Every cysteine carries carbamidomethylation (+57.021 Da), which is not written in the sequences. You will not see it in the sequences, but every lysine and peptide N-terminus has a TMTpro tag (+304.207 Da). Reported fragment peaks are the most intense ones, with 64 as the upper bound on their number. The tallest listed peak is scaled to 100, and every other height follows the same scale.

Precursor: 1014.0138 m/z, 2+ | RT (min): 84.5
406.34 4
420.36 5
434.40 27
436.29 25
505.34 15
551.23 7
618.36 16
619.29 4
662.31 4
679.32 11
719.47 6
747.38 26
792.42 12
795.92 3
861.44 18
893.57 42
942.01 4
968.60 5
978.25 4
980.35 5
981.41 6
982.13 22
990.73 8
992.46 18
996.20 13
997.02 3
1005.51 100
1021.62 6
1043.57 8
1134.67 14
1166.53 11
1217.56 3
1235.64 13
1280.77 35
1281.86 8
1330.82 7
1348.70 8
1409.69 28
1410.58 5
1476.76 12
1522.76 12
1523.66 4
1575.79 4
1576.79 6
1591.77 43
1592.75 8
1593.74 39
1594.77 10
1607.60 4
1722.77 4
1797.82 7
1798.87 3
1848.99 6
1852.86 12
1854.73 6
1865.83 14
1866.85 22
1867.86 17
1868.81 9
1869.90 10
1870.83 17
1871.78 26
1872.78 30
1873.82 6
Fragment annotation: [(436.29, "y3 +FNR"), (551.23, "y4 +D"), (679.32, "y5 +Q"), (792.42, "y6 +L"), (893.57, "y7 +T"), (1166.53, "y9 +CI"), (1280.77, "y10 +N"), (1409.69, "y11 +E"), (1522.76, "y12 +L"), (1593.74, "y13 +A"), (434.40, "b1 +E"), (505.34, "b2 +A"), (618.36, "b3 +L"), (747.38, "b4 +E"), (861.44, "b5 +N"), (1021.62, "b6 +C"), (1134.67, "b7 +I"), (1235.64, "b8 +T"), (1348.70, "b9 +L"), (1476.76, "b10 +Q"), (1591.77, "b11 +D"), (1852.86, "b13 +FN"), (662.31, "y5-NH3"), (1575.79, "y13-H2O"), (1576.79, "y13-NH3"), (1217.56, "b8-H2O"), (1330.82, "b9-H2O"), (406.34, "a1"), (719.47, "a4"), (619.29, "b3 M+1"), (1281.86, "y10 M+1"), (1410.58, "y11 M+1"), (1523.66, "y12 M+1"), (1592.75, "b11 M+1"), (1594.77, "y13 M+1")]
Peptide matches:
* EALENCITLQDFNR	almost certain
Chemical formula: C80[13C]7H140N22[15N]2O29S
Calculated monoisotopic mass: 2026.0114 Da
Precursor mass error: +0.8 ppm
Intensity explained: 57%
Bonds covered: 12 of 13
From protein: Condensin complex subunit 3 (NCAPG, Q9BPX3)

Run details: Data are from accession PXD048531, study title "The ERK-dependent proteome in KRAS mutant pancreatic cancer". Sample: Homo sapiens. The sample: material: cultured cells; health: pancreatic ductal adenocarcinoma (KRAS mutant); extract: total peptides (global proteome); multiplexed conditions: SCH772984 1 uM vs vehicle (DMSO), 1 h and 24 h; fraction: 16. Digest: trypsin. Instrument = Orbitrap Fusion Lumos; fragmentation = CID. Expect fragment mass errors of up to 0.5 m/z.